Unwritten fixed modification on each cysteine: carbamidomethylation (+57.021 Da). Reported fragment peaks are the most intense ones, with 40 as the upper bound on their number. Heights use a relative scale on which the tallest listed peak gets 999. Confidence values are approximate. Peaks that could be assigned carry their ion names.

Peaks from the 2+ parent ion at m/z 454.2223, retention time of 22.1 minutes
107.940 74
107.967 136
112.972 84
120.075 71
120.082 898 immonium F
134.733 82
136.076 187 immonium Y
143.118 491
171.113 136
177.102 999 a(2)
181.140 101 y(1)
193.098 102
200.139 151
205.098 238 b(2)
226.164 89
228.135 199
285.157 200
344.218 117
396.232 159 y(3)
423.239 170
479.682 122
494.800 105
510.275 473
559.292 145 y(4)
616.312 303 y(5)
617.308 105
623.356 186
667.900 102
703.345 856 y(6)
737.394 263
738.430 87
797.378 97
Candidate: GFSGYNTR(+6.02), 0.99
Molecular formula: C33[13C]6H56N12O13; Calculated mass: 906.4291 Da; Cleavages seen: 5 of 7; Organism: Homo sapiens; Neutral mass: 906.430 Da; Stretches of unproven order: G1-F2, N6-T7

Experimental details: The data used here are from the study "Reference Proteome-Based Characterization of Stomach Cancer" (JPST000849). This sample is of Homo sapiens origin. The sample: strain: SNU-5; material: cells; health: stomach cancer; fraction: fraction 7. The protein sample was treated with trypsin for digestion. Tandem mass spectra were obtained on Q Exactive by means of HCD fragmentation.